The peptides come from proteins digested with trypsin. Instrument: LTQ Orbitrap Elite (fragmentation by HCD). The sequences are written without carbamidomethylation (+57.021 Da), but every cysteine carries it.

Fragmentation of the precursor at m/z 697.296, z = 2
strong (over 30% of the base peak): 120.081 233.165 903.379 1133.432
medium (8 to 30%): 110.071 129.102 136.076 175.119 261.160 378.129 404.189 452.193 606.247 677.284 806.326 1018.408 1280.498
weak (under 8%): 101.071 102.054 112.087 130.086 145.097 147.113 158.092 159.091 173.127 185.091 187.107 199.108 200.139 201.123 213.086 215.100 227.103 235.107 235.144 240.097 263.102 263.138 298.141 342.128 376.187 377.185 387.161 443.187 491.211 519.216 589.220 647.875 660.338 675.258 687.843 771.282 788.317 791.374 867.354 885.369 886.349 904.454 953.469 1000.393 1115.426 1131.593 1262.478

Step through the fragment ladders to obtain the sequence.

The precursor appears at m/z 697.296 with charge 2+; its neutral mass is 1392.577 Da.

For the y series, read from the C-terminus and start from water plus a proton (19.018):
y1 175.119: +156.101 = R
y3 404.189: +229.070 = a gap that may be D + N (this step gives no order)
y4 519.216: +115.027 = D
y5 606.247: +87.031 = S
y6 677.284: +71.037 = A
y7 806.326: +129.042 = E
y8 903.379: +97.053 = P
y9 1018.408: +115.029 = D
y10 1133.432: +115.024 = D
y11 1280.498: +147.066 = F
Taking the last y ion from MH+ leaves 113.09 = L/I

Stepping through the b ions from the N-terminus, beginning from a proton (1.007):
b2 261.160: +260.153 = a gap that may be F + L/I (this step gives no order)
b3 376.187: +115.027 = D
b4 491.211: +115.024 = D

Putting the steps together: LFDDPEASD[229.070]R. This is not a full sequence. L stands for leucine or isoleucine, which have the same mass.

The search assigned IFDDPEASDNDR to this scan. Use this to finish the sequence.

Gap 229.070 -> ND (229.070)
Calculated mass 1392.579 Da; observed 1392.577 Da.

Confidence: secure, 99%
Fragment ions: 903.379 is y8, 233.165 is a2, 120.081 is imm F, 1133.432 is y10, 677.284 is y6, 175.119 is y1, 1018.408 is y9, 452.193 is y8^2+, 378.129 is internal-FDD, 806.326 is y7, 606.247 is y5, 1280.498 is y11, 261.160 is b2, 404.189 is y3, 227.103 is internal-PE, 376.187 is b3, 885.369 is y8-H2O, 263.102 is internal-FD, 199.108 is internal-PE-CO, 298.141 is internal-PEA, 886.349 is y8-NH3, 491.211 is b4, 788.317 is y7-H2O, 443.187 is y8-H2O^2+, 102.054 is imm E, 519.216 is y4, 213.086 is internal-DP, 1115.426 is y10-H2O, 112.087 is imm R-NH3, 185.091 is internal-DP-CO, 235.107 is internal-FD-CO, 387.161 is y3-NH3, 158.092 is y1-NH3, 1000.393 is y9-H2O, 589.220 is y5-NH3, 342.128 is internal-DPE